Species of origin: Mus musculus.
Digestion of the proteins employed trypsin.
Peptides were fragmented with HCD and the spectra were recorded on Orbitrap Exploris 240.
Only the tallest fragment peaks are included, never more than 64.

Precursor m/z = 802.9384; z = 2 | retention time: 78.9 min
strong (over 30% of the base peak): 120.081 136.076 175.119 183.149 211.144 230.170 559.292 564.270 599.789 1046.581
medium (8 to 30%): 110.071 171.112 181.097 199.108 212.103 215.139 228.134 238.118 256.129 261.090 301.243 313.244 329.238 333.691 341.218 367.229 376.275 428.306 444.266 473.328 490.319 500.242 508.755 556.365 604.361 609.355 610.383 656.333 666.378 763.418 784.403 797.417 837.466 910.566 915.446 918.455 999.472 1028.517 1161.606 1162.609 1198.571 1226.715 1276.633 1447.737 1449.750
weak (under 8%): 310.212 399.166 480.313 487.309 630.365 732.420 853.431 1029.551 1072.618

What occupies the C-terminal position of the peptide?
Arginine, i.e. R.

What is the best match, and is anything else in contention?
[TMT6plex]-VDDPAGMLLAAFR, 99%

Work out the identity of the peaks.
y1: 175.12
y10: 1046.58
y11: 1161.61
y12: 1276.63
b1: 329.24
b2: 444.27
b3: 559.29
b6: 784.40
b7: 915.45
y10-17: 1029.55
a1: 301.24
imm(F): 120.08
whole tag: 230.17
y11 13C: 1162.61
Likely also present: [TMT6plex]-VVQC[Carbamidomethyl]SDLGLDK[TMT6plex]VPWDFPPDTTLLDLQNNK[TMT6plex] (5+), giving y1 376.28, b2 428.31, y2 490.32, b3 556.37, y3 604.36, y4 732.42, b6 918.46